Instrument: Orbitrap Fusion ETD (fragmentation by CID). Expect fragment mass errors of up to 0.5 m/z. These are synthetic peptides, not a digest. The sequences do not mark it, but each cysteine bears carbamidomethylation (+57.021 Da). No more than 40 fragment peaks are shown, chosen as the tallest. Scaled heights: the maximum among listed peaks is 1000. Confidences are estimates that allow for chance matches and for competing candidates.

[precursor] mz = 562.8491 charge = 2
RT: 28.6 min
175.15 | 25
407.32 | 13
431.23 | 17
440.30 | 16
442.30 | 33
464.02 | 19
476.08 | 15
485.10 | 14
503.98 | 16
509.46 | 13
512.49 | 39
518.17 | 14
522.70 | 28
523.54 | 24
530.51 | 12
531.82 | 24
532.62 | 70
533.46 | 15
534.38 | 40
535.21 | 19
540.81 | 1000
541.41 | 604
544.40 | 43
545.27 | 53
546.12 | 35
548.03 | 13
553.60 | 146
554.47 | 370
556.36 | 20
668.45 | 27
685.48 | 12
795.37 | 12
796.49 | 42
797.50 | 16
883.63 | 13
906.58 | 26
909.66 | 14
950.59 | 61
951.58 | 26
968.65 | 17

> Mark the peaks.
175.15: y1+ | 512.49: y8++ | 950.59: b8+ | 668.45: y5-NH3+ | 796.49: y6-NH3+ | 797.50: y6-NH3+ isotope | 951.58: b8+ isotope

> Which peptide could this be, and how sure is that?
#1 TPIQLQLRR, probability 99%